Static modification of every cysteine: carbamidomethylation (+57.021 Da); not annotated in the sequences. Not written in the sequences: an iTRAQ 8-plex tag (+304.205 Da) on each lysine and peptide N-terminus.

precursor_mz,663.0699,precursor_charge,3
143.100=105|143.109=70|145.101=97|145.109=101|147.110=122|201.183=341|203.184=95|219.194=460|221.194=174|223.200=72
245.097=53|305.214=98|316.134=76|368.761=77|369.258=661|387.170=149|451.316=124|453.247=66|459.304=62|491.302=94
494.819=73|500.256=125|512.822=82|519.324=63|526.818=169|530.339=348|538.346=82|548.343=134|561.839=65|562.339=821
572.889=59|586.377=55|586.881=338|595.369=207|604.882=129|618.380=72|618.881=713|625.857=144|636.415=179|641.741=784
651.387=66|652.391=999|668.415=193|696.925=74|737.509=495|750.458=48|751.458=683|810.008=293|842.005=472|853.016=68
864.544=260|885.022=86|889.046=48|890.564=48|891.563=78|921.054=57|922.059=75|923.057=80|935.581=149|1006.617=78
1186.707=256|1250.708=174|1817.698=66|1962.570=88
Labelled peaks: 451.316 -> y1 | 538.346 -> y2 | 595.369 -> y3 | 652.391 -> y4 | 751.458 -> y5 | 864.544 -> y6 | 935.581 -> y7 | 1006.617 -> y8 | 1250.708 -> y10 | 625.857 -> y10 2+ | 737.509 -> b1 | 369.258 -> b1 2+ | 491.302 -> b3 2+ | 526.818 -> b4 2+ | 562.339 -> b5 2+ | 618.881 -> b6 2+ | 668.415 -> b7 2+ | 696.925 -> b8 2+ | 1186.707 -> y10-CH4SO | 641.741 -> precursor-CH4SO 3+ | 245.097 -> internal-PM(ox) | 316.134 -> internal-PM(ox)A | 387.170 -> internal-PM(ox)AA | 500.256 -> internal-PM(ox)AAI | 305.214 -> whole tag
First choice: KPM(ox)AAIVGGSK
Estimated probability: 85%
Other candidates: KP(ox)MAAIVGGSK (confidence 10%)
Same sequence; the site is what is uncertain.
Chemical formula: C67[13C]21H155N22[15N]3O23S
Calculated monoisotopic mass: 1986.2064 Da
Precursor neutral mass: 1986.188 Da
Order taken from the database: P2-M3

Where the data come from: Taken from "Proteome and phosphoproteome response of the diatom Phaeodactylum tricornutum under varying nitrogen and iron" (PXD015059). The biological source of the sample is Phaeodactylum tricornutum. Sample conditions: material: cells; fraction: fraction 1. Tandem mass spectra were obtained on LTQ Orbitrap Velos.